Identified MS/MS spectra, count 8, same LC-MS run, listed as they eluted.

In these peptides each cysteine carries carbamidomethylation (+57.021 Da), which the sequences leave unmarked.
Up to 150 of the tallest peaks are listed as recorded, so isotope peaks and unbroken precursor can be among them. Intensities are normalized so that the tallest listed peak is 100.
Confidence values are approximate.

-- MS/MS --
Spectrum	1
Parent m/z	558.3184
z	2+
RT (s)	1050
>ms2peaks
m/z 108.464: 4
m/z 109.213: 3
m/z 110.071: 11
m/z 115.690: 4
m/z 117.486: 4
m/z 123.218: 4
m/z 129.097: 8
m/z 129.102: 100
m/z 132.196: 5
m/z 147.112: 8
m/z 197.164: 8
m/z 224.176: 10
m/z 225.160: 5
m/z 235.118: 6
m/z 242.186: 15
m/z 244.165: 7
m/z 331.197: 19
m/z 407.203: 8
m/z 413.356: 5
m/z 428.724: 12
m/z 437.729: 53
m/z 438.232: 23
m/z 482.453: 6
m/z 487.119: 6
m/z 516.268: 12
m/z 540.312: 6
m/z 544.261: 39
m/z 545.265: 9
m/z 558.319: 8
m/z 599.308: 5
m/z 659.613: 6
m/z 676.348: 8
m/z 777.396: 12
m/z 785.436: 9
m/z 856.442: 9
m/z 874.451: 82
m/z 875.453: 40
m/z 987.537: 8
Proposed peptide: KLPTAHHPSK
Chance of being right: 99%
Alternatives: none
PTMs: none
Intensity explained: 84%
Precursor neutral mass: 1114.622 Da
Fragment matches:
110.071,Imm-H
129.102,y1-H2O+
147.112,y1+
224.176,b2-H2O+
225.160,b2-NH3+
235.118,internal HP
242.186,b2+
331.197,y3+
407.203,internal PTAH
428.724,y8-H2O++
437.729,y8++
438.232,y8++ 13C
544.261,internal PTAHH
545.265,internal PTAHH 13C
558.319,prec++
676.348,y6+
777.396,y7+
785.436,b7+
856.442,y8-H2O+
874.451,y8+
875.453,y8+ 13C
987.537,y9+

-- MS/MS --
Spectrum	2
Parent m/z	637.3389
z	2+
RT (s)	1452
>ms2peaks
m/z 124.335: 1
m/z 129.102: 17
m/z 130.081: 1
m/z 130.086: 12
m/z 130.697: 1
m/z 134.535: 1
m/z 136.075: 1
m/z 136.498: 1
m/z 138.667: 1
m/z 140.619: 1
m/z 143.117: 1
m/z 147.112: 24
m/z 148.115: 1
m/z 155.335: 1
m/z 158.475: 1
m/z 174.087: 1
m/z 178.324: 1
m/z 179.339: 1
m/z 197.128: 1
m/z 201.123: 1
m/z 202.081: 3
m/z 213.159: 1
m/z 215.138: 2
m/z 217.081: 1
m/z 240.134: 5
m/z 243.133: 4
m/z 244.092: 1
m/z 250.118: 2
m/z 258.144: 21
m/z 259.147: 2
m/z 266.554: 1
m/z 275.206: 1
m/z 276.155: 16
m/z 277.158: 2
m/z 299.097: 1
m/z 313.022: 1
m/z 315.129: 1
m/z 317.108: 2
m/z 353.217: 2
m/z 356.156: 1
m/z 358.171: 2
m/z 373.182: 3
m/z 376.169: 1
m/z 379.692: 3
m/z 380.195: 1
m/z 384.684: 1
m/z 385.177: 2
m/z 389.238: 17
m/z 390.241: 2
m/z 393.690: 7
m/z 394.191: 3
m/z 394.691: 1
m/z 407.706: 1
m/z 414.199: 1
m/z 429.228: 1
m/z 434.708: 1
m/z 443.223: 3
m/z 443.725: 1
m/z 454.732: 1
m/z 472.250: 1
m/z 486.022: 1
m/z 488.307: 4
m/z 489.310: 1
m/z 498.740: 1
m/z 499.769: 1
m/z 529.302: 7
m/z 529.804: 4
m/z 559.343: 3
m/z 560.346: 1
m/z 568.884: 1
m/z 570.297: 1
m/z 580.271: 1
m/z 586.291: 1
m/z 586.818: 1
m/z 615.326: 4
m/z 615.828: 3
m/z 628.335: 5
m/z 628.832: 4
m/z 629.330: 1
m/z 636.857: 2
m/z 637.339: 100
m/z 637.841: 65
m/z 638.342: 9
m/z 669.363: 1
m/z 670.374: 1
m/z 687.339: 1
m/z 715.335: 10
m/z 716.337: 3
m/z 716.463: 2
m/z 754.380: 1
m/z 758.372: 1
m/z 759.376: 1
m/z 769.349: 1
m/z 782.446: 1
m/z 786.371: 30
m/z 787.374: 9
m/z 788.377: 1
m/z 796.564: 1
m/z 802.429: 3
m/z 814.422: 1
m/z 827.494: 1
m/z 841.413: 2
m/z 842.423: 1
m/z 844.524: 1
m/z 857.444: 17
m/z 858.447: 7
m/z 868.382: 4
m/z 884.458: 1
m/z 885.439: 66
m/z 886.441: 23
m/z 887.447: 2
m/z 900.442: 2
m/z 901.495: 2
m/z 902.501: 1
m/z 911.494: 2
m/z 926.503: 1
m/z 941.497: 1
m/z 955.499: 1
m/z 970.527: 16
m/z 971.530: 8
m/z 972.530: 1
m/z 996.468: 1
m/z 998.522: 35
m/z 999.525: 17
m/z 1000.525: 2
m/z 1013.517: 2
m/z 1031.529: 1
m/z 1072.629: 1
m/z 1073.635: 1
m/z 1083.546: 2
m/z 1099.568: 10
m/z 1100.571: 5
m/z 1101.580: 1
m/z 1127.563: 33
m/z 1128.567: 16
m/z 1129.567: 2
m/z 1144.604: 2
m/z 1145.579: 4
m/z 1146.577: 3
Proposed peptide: TDRVNEAVLEK
Chance of being right: 99%
Alternatives: none
PTMs: none
Intensity explained: 89%
Precursor neutral mass: 1272.663 Da
Fragment matches:
129.102,y1-H2O+
130.086,y1-NH3+
147.112,y1+
148.115,y1+ 13C
213.159,internal VL
215.138,internal LE-CO
217.081,b2+
243.133,internal LE
244.092,internal NE
258.144,y2-H2O+
259.147,y2-H2O+ 13C
276.155,y2+
277.158,y2+ 13C
315.129,internal NEA
356.156,b3-NH3+
358.171,b6++
373.182,b3+
384.684,b7-H2O++
385.177,b7-NH3++
389.238,y3+
390.241,y3+ 13C
393.690,b7++
394.191,b7++ 13C
394.691,b7++ 13C2
414.199,internal VNEA
434.708,b8-NH3++
443.223,b8++
443.725,b8++ 13C
472.250,b4+
488.307,y4+
489.310,y4+ 13C
499.769,b9++
529.302,y9++
529.804,y9++ 13C
559.343,y5+
560.346,y5+ 13C
586.291,b5+
586.818,y10++
628.335,prec-H2O++
628.832,prec-H2O++ 13C
629.330,prec-H2O++ 13C2
637.339,prec++
637.841,prec++ 13C
638.342,prec++ 13C2
687.339,a6+
715.335,b6+
716.337,b6+ 13C
758.372,a7+
759.376,a7+ 13C
769.349,b7-NH3+
786.371,b7+
787.374,b7+ 13C
788.377,b7+ 13C2
802.429,y7+
857.444,a8+
858.447,a8+ 13C
885.439,b8+
886.441,b8+ 13C
887.447,b8+ 13C2
901.495,y8+
902.501,y8+ 13C
970.527,a9+
971.530,a9+ 13C
972.530,a9+ 13C2
998.522,b9+
999.525,b9+ 13C
1000.525,b9+ 13C2
1099.568,a10+
1100.571,a10+ 13C
1101.580,a10+ 13C2
1127.563,b10+
1128.567,b10+ 13C
1129.567,b10+ 13C2

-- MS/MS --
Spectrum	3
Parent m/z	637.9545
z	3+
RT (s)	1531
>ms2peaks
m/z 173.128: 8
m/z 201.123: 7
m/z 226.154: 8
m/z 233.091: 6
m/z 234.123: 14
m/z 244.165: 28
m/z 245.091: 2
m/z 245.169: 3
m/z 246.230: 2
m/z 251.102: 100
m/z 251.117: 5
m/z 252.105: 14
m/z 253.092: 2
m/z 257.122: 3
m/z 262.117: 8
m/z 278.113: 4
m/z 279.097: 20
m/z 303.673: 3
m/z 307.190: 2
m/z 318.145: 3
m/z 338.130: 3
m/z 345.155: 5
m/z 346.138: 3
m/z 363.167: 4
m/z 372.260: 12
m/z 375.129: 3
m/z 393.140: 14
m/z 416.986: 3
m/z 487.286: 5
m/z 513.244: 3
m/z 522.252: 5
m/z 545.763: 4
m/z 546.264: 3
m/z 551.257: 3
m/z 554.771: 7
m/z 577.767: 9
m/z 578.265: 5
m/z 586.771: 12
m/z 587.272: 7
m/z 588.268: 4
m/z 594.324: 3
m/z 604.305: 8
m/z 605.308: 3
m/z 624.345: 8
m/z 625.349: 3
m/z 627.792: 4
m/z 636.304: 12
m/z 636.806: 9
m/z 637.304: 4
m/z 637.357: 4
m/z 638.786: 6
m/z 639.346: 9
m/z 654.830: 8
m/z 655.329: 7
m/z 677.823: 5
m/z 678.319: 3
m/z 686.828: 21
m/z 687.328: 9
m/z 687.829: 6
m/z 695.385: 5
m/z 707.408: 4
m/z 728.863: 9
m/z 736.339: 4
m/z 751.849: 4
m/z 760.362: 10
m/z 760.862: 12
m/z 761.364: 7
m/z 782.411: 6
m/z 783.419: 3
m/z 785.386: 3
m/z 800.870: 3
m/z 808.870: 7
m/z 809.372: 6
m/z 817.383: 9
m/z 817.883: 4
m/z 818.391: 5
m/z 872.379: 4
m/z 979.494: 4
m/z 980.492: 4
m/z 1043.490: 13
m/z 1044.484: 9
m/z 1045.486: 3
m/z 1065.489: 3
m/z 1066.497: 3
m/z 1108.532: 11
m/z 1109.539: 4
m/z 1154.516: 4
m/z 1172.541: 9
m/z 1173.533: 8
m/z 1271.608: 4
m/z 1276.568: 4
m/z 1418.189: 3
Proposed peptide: DYNFTVENM(+15.99)SAHDKPK
Chance of being right: 99%
Alternatives: none
PTMs: oxidation on M9
Intensity explained: 83%
Precursor neutral mass: 1910.842 Da
Fragment matches:
173.128,internal TV-CO
201.123,internal TV
226.154,y2-H2O+
234.123,internal NF-CO
244.165,y2+
245.169,y2+ 13C
251.102,a2+
252.105,a2+ 13C
253.092,internal HD
262.117,internal NF
278.113,internal YN
279.097,b2+
303.673,y5-H2O++
345.155,internal NFT-H2O
363.167,internal NFT
372.260,y3+
375.129,b3-H2O+
393.140,b3+
487.286,y4+
513.244,y9-H2O++
522.252,y9++
554.771,y10-CH4SO++
577.767,y10-H2O++
578.265,y10-H2O++ 13C
586.771,y10++
587.272,y10++ 13C
604.305,y11-CH4SO++
624.345,y5+
625.349,y5+ 13C
627.792,y11-NH3++
636.304,y11++
636.806,y11++ 13C
637.304,y11++ 13C2
654.830,y12-CH4SO++
655.329,y12-CH4SO++ 13C
677.823,y12-H2O++
678.319,y12-H2O++ 13C
686.828,y12++
687.328,y12++ 13C
687.829,y12++ 13C2
695.385,y6+
751.849,y13-NH3++
760.362,y13++
760.862,y13++ 13C
761.364,y13++ 13C2
782.411,y7+
783.419,y7+ 13C
785.386,y14-CH4SO++
808.870,y14-NH3++
809.372,y14-NH3++ 13C
817.383,y14++
817.883,y14++ 13C
818.391,y14++ 13C2
979.494,y9-CH4SO+
980.492,y9-CH4SO+ 13C
1043.490,y9+
1044.484,y9+ 13C
1045.486,y9+ 13C2
1108.532,y10-CH4SO+
1109.539,y10-CH4SO+ 13C
1154.516,y10-H2O+
1172.541,y10+
1271.608,y11+

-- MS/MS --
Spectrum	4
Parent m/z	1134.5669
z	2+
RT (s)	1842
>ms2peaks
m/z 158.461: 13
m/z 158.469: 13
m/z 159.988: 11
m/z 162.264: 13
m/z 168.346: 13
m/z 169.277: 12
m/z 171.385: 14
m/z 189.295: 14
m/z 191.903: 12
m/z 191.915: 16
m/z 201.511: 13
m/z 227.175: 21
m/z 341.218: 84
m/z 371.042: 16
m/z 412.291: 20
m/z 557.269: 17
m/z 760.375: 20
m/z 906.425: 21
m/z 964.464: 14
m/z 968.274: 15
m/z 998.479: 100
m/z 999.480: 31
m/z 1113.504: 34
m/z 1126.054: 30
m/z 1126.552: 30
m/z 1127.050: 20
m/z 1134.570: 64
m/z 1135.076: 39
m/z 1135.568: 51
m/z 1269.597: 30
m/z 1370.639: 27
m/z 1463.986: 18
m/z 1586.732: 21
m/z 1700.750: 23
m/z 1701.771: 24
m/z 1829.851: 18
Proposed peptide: LLNVKDNTTGVDHTWNGVER
Chance of being right: 90%
Alternatives: none
PTMs: none
Intensity explained: 65%
Precursor neutral mass: 2267.119 Da
Fragment matches:
227.175,b2+
341.218,b3+
557.269,y5-NH3+
760.375,y6+
906.425,y16-NH3++
964.464,y17++
998.479,y8+
999.480,y8+ 13C
1113.504,y9+
1126.054,prec-NH3++
1126.552,prec-NH3++ 13C
1127.050,prec-NH3++ 13C2
1134.570,prec++
1135.076,prec++ 13C
1269.597,y11+
1370.639,y12+
1700.750,y15+

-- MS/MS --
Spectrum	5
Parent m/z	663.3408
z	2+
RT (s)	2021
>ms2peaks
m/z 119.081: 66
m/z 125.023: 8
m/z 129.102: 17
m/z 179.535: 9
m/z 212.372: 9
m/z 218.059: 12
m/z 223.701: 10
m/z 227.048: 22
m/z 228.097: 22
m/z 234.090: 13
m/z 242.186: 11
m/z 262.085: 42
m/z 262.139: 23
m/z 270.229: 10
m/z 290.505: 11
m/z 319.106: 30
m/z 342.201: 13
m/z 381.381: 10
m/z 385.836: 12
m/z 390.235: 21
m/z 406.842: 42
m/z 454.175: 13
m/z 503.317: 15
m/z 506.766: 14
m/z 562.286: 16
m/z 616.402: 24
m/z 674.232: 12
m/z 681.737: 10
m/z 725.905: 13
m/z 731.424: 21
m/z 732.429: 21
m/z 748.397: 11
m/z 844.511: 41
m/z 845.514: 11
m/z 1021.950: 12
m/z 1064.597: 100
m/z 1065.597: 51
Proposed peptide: TCGYIDILKDK
Chance of being right: 99%
Alternatives: none
PTMs: only the fixed ones
Intensity explained: 56%
Precursor neutral mass: 1324.667 Da
Fragment matches:
129.102,y1-H2O+
218.059,internal CG
234.090,a2+
242.186,internal LK
262.085,b2+
262.139,y2+
319.106,b3+
342.201,internal IDI
390.235,y3+
503.317,y4+
616.402,y5+
731.424,y6+
844.511,y7+
845.514,y7+ 13C
1064.597,y9+
1065.597,y9+ 13C

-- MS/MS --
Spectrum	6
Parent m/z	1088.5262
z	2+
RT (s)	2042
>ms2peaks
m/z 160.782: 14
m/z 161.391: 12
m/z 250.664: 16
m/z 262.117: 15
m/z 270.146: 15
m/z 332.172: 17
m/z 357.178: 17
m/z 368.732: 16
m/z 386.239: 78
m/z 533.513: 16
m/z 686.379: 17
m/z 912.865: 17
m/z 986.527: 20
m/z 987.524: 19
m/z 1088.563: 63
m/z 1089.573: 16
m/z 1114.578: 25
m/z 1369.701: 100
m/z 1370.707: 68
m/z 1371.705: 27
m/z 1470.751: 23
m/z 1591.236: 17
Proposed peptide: SDIENFTPSAQAQTAASAPAAK
Chance of being right: 90%
Alternatives: none
PTMs: none
Intensity explained: 65%
Precursor neutral mass: 2175.038 Da
Fragment matches:
262.117,internal NF
357.178,internal IEN
386.239,y4+
686.379,y8+
986.527,y11+
987.524,y11+ 13C
1114.578,y12+
1369.701,y15+
1370.707,y15+ 13C
1371.705,y15+ 13C2
1470.751,y16+

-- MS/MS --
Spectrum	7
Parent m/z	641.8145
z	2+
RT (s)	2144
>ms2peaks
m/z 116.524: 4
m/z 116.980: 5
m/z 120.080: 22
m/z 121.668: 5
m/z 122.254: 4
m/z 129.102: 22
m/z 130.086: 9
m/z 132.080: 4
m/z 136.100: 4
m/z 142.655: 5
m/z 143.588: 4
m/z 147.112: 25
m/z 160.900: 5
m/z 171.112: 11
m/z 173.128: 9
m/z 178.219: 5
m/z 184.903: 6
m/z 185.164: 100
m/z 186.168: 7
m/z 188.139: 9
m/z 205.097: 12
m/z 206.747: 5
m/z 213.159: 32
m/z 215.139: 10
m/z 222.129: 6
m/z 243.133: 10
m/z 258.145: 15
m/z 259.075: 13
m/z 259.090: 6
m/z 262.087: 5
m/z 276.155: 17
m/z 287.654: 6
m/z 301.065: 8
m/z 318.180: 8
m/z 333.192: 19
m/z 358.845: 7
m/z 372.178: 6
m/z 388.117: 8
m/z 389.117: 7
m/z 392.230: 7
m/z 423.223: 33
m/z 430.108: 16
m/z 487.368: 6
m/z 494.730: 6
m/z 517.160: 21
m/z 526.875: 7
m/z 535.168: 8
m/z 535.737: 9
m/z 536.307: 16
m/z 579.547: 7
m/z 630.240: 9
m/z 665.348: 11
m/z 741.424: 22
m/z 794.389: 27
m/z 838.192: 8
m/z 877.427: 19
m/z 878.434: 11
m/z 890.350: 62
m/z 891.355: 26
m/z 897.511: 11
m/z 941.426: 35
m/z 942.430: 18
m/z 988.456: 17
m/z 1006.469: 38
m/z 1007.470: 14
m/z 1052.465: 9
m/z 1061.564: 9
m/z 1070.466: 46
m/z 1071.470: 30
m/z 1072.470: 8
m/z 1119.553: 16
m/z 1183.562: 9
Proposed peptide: VLEM(+15.99)EELFEK
Chance of being right: 99%
Alternatives: none
PTMs: oxidation on M4
Intensity explained: 60%
Precursor neutral mass: 1281.614 Da
Fragment matches:
120.080,Imm-F
129.102,y1-H2O+
130.086,y1-NH3+
147.112,y1+
185.164,a2+
186.168,a2+ 13C
213.159,b2+
215.139,internal LE-CO
243.133,internal LE
258.145,y2-H2O+
259.090,internal EE
276.155,y2+
372.178,internal EEL
423.223,y3+
535.168,internal EM(+15.99)EE
535.737,y8++
536.307,y4+
665.348,y5+
794.389,y6+
877.427,y7-CH4SO+
878.434,y7-CH4SO+ 13C
941.426,y7+
942.430,y7+ 13C
1006.469,y8-CH4SO+
1007.470,y8-CH4SO+ 13C
1052.465,y8-H2O+
1070.466,y8+
1071.470,y8+ 13C
1072.470,y8+ 13C2
1119.553,y9-CH4SO+
1183.562,y9+

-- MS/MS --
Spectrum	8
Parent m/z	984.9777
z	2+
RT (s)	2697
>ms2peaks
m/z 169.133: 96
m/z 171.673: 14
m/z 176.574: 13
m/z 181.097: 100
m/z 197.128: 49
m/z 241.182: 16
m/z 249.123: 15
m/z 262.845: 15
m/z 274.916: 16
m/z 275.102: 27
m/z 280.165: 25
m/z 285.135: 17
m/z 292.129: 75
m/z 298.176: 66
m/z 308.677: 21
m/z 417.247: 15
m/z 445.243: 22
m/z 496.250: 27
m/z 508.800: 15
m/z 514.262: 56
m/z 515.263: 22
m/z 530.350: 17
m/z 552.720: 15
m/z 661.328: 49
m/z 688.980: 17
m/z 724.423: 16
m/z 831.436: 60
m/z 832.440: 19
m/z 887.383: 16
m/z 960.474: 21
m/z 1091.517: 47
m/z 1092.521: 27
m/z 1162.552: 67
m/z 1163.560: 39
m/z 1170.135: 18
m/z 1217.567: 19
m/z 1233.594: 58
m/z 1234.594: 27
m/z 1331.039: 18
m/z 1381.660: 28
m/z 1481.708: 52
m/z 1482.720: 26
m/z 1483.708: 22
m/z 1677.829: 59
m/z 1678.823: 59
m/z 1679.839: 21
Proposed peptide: YQPVTFAAMEGIFHTEK
Chance of being right: 99%
Alternatives: none
PTMs: none
Intensity explained: 73%
Precursor neutral mass: 1967.941 Da
Fragment matches:
169.133,internal PV-CO
197.128,internal PV
249.123,internal TF
275.102,b2-NH3+
280.165,internal PVT-H2O
285.135,internal FH
292.129,b2+
298.176,internal PVT
445.243,internal PVTF
496.250,y4-H2O+
514.262,y4+
515.263,y4+ 13C
661.328,y5+
831.436,y7+
832.440,y7+ 13C
960.474,y8+
1091.517,y9+
1092.521,y9+ 13C
1162.552,y10+
1163.560,y10+ 13C
1233.594,y11+
1234.594,y11+ 13C
1481.708,y13+
1482.720,y13+ 13C
1677.829,y15+
1678.823,y15+ 13C
1679.839,y15+ 13C2

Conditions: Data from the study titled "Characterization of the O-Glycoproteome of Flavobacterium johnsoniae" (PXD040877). The sample derives from Flavobacterium johnsoniae UW101. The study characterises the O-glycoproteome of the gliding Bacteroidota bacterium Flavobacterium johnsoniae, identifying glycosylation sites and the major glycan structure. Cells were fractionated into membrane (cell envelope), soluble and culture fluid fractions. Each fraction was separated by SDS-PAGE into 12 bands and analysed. Conditions of this sample: strain: UW101; extract: SDS-PAGE gel bands, trypsin digest. The proteins were cleaved with trypsin. Analysis was carried out on Orbitrap Fusion Lumos.